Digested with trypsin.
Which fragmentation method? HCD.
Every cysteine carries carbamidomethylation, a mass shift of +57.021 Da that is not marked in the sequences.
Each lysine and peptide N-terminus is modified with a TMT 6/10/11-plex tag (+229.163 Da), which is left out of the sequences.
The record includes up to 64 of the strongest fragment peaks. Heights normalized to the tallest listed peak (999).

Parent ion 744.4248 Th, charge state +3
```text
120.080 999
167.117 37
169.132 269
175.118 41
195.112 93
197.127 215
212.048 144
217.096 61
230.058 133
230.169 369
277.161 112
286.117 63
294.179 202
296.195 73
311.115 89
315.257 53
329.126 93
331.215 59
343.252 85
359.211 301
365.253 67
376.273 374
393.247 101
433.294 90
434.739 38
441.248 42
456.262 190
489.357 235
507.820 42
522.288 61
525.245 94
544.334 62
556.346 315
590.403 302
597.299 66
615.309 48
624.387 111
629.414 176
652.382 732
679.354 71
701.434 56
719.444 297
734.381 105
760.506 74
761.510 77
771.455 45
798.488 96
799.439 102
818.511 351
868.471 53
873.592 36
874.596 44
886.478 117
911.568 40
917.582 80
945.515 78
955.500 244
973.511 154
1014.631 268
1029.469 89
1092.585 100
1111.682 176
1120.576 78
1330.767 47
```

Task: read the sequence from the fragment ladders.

The precursor's neutral mass is 2230.253 Da, given m/z 744.4248 and charge 3+.

y series, C-terminal residue first, counted from water plus a proton (19.018):
y1 376.273: +357.255 = K(+229.16)
y2 489.357: +113.084 = L/I
y3 590.403: +101.046 = T
y4 719.444: +129.041 = E
y5 818.511: +99.067 = V
y6 917.582: +99.071 = V
y7 1014.631: +97.049 = P
y8 1111.682: +97.051 = P
Final y -> MH+: 1119.58 = residues not identified by this step

b ladder from the N-terminus, baseline proton = 1.007:
b1 359.211: +358.204 = E with the terminal +229.16
b2 456.262: +97.051 = P
b4 652.382: +196.120 = possibly P + V (order not shown)
b6 886.478: +234.096 = possibly A + Y, or F + S, or H + P (order not shown)
b7 973.511: +87.033 = S
b8 1120.576: +147.065 = F

The steps fix EP[gap 196.120][gap 234.096]SFPPVVETLK, where a mass stands for residues that they leave open. Read L as L or I.

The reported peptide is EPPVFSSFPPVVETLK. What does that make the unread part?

Gap 196.120 -> PV (196.121)
Gap 234.096 -> FS (234.100)
Peptide mass: 2230.266 Da (calculated).

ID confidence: 99%
Assignments: 120.080 -> imm(F), 167.117 -> int(PP-CO), 169.132 -> int(PV-CO), 195.112 -> int(PP), 197.127 -> int(PV), 230.169 -> intact tag, 294.179 -> int(PPV), 296.195 -> int(PVV), 331.215 -> a1, 359.211 -> b1, 376.273 -> y1, 393.247 -> int(PPVV), 441.248 -> int(PPVF), 456.262 -> b2, 489.357 -> y2, 507.820 -> y7^2, 522.288 -> int(PPVVE), 556.346 -> y8^2, 590.403 -> y3, 615.309 -> int(PPVFSS), 624.387 -> a4, 652.382 -> b4, 701.434 -> y4-H2O, 719.444 -> y4, 818.511 -> y5, 868.471 -> b6-H2O, 886.478 -> b6, 917.582 -> y6, 945.515 -> a7, 955.500 -> b7-H2O, 973.511 -> b7, 1014.631 -> y7, 1092.585 -> a8, 1111.682 -> y8, 1120.576 -> b8